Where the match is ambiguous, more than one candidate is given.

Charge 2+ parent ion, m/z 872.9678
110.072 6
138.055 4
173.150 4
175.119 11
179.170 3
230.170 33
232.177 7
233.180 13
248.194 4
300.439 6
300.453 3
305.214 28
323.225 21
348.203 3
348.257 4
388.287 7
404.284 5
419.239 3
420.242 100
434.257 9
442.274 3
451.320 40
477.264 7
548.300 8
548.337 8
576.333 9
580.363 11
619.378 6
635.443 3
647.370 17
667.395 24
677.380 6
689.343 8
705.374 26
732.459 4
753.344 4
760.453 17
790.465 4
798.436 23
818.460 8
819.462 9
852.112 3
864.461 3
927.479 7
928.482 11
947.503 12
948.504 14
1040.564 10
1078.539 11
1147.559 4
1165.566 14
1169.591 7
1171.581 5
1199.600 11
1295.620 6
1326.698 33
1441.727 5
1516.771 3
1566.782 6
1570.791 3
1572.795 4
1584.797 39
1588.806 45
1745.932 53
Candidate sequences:
- [+304.2071]-N[+0.9840]GVEIEMSEK[+304.2071] 99%
Modified residues: a TMTpro tag on the N-terminus, deamidation on N1 and a TMTpro tag on K10; Elemental formula: C62[13C]14H127N13[15N]4O26S; Monoisotopic mass: 1743.9210 Da; Intensity explained: 45%; Backbone bonds with an ion: 9 of 9; Measured neutral mass: 1743.921 Da
Labelled peaks:
m/z 305.214: intact tag
m/z 420.242: b_1+
m/z 451.320: y_1+
m/z 477.264: b_2+
m/z 548.337: a_3+
m/z 576.333: b_3+
m/z 580.363: y_2+
m/z 667.395: y_3+
m/z 677.380: a_4+
m/z 705.374: b_4+
m/z 790.465: a_5+
m/z 798.436: y_4+
m/z 818.460: b_5+
m/z 864.461: p-NH3++
m/z 927.479: y_5+
m/z 947.503: b_6+
m/z 948.504: b_6+ 13C
m/z 1040.564: y_6+
m/z 1078.539: b_7+
m/z 1147.559: b_8-H2O+
m/z 1165.566: b_8+

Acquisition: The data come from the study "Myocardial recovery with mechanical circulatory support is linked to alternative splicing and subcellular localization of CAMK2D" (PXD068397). The origin of the sample is Homo sapiens. The enzyme used for digestion was trypsin. MS/MS acquired on Q Exactive HF-X. Processing: isotope clusters collapsed and converted to charge 1; other peaks left as measured.